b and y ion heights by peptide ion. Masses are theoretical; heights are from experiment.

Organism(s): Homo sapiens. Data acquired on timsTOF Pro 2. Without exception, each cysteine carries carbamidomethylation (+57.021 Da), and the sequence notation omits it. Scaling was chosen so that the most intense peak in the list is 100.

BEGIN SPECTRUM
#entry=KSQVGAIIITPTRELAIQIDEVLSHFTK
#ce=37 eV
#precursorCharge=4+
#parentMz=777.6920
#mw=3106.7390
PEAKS
(443.261) 38 "b4"
(455.790) 63 "b9^2"
(480.761) 55 "y8^2"
(506.314) 43 "b10^2"
(532.288) 55 "y4"
(538.275) 48 "y9^2"
(554.840) 50 "b11^2"
(571.320) 36 "b6"
(594.817) 43 "y10^2"
(619.320) 70 "y5"
(658.846) 48 "y11^2"
(684.404) 51 "b7"
(715.388) 29 "y12^2"
(732.404) 54 "y6"
(747.936) 87 "b14^2"
(797.488) 68 "b8"
(804.478) 46 "b15^2"
(807.448) 63 "y14^2"
(831.472) 100 "y7"
(839.996) 46 "b16^2"
(896.538) 38 "b17^2"
(910.572) 31 "b9"
(960.515) 82 "y8"
(960.568) 28 "b18^2"
(1011.620) 11 "b10"
(1017.109) 54 "b19^2"
(1049.071) 57 "y18^2"
(1074.623) 47 "b20^2"
(1075.542) 38 "y9"
(1099.594) 61 "y19^2"
(1139.144) 40 "b21^2"
(1156.136) 33 "y20^2"
(1188.626) 30 "y10"
(1188.678) 32 "b22^2"
(1212.678) 40 "y21^2"
(1245.220) 49 "b23^2"
(1269.220) 33 "y22^2"
END SPECTRUM

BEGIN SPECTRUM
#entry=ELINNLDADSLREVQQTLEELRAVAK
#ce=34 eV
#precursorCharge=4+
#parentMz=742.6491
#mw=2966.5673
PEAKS
(243.134) 94 "b2"
(470.261) 69 "b4"
(514.809) 100 "y9^2"
(629.362) 82 "y11^2"
(697.388) 25 "b6"
(742.925) 96 "y13^2"
(807.446) 72 "y14^2"
(855.936) 33 "b15^2"
(915.526) 76 "y8"
(985.555) 87 "y17^2"
(1028.610) 75 "y9"
(1078.587) 100 "y19^2"
(1129.658) 44 "y10"
(1136.101) 81 "y20^2"
(1192.643) 51 "y21^2"
(1306.686) 75 "y23^2"
END SPECTRUM

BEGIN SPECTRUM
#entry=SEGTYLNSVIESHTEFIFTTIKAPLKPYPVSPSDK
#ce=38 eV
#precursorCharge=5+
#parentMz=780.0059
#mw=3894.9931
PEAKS
(217.082) 42 "b2"
(274.103) 58 "b3"
(365.193) 57 "y7^2"
(375.151) 100 "b4"
(446.225) 30 "y4"
(495.251) 25 "y9^2"
(533.257) 26 "y5"
(538.214) 38 "b5"
(632.325) 41 "y6"
(651.298) 30 "b6"
(664.366) 48 "y12^2"
(699.885) 44 "y13^2"
(729.378) 21 "y7"
(763.932) 40 "y14^2"
(765.341) 17 "b7"
(820.475) 28 "y15^2"
(852.373) 33 "b8"
(892.441) 69 "y8"
(897.913) 42 "b16^2"
(921.522) 47 "y17^2"
(989.494) 27 "y9"
(995.056) 36 "y18^2"
(1027.989) 50 "b18^2"
(1117.589) 40 "y10"
(1327.726) 19 "y12"
(1526.858) 24 "y14"
END SPECTRUM

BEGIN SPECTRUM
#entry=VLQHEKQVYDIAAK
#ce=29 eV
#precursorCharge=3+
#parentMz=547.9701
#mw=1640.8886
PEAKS
(218.150) 31 "y2"
(289.187) 25 "y3"
(341.218) 26 "b3"
(368.211) 24 "b6^2"
(402.271) 25 "y4"
(432.240) 44 "b7^2"
(478.277) 18 "b4"
(481.775) 34 "b8^2"
(517.298) 24 "y5"
(518.295) 35 "y9^2"
(563.306) 50 "b9^2"
(582.817) 29 "y10^2"
(607.320) 29 "b5"
(620.820) 48 "b10^2"
(651.346) 60 "y11^2"
(677.362) 20 "b11^2"
(680.361) 100 "y6"
(715.375) 64 "y12^2"
(735.415) 36 "b6"
(748.399) 31 "b13^2"
(771.917) 65 "y13^2"
(779.430) 28 "y7"
(863.473) 20 "b7"
(907.488) 27 "y8"
(1035.583) 14 "y9"
(1164.626) 7 "y10"
(1240.632) 16 "b10"
END SPECTRUM

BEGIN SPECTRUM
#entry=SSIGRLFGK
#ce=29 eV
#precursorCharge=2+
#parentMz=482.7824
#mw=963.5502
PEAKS
(204.134) 61 "y2"
(345.177) 24 "b4"
(351.203) 41 "y3"
(501.278) 20 "b5"
(614.362) 40 "b6"
(620.388) 33 "y5"
(677.409) 100 "y6"
(761.430) 83 "b7"
(790.493) 84 "y7"
(818.452) 55 "b8"
(877.525) 50 "y8"
END SPECTRUM

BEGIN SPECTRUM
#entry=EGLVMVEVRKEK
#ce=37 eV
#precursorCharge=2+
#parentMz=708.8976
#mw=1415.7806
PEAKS
(399.224) 67 "b4"
(404.250) 100 "y3"
(530.264) 20 "b5"
(560.352) 99 "y4"
(659.420) 96 "y5"
(758.375) 49 "b7"
(788.462) 46 "y6"
(887.531) 99 "y7"
(1018.571) 31 "y8"
(1117.640) 50 "y9"
(1270.682) 42 "b11"
END SPECTRUM